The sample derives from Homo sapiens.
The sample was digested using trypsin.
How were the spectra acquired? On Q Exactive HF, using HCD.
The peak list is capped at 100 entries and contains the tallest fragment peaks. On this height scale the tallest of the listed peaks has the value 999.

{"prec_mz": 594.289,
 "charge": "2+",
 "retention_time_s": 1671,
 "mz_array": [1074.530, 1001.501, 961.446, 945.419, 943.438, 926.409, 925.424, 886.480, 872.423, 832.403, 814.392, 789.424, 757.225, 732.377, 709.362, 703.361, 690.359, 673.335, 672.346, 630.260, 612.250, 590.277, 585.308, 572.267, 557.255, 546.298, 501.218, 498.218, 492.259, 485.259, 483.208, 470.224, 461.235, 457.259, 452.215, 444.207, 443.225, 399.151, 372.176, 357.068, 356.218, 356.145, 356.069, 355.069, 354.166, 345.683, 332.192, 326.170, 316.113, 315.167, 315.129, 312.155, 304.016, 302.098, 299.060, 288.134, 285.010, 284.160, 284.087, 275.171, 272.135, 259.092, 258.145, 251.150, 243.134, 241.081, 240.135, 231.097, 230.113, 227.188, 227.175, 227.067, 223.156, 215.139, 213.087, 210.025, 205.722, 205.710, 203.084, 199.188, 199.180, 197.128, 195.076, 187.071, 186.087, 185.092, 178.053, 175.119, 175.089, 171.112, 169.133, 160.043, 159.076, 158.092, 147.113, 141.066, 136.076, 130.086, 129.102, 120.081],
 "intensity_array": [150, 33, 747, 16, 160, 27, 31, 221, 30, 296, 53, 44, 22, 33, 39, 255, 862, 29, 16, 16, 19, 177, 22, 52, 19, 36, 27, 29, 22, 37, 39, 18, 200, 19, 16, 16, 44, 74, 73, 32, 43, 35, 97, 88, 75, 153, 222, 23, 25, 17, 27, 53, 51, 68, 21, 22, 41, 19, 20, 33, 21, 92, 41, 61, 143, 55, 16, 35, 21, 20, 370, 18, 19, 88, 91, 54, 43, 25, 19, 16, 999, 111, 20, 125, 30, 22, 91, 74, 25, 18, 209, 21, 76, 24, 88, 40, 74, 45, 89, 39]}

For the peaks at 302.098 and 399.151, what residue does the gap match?
The residue mass of proline (P) is 97.053, which matches the gap of 97.053.

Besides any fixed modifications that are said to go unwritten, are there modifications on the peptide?
Modifications to report: none.

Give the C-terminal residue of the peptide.
The residue is arginine (R).

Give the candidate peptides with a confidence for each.
GEDPVPTCLTR
Probability correct: 99%
Runners-up: none close

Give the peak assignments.
y(1): 175.119
y(4): 492.259
y(6): 690.359
y(6)++: 345.683
y(7): 789.424
y(8): 886.480
y(9): 1001.501
b(2): 187.071
b(3): 302.098
b(4): 399.151
b(5): 498.218
y(1)-NH3: 158.092
y(6)-H2O: 672.346
y(6)-NH3: 673.335
b(3)-H2O: 284.087
a(2): 159.076
a(5): 470.224
int. DPV: 312.155

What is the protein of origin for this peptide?
NACHT, LRR and PYD domains-containing protein 2 (NLRP2, Q9NX02), residues 415 to 425 (shared; other genes: 1).

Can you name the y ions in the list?
y1, y4, y6, y7, y8 and y9.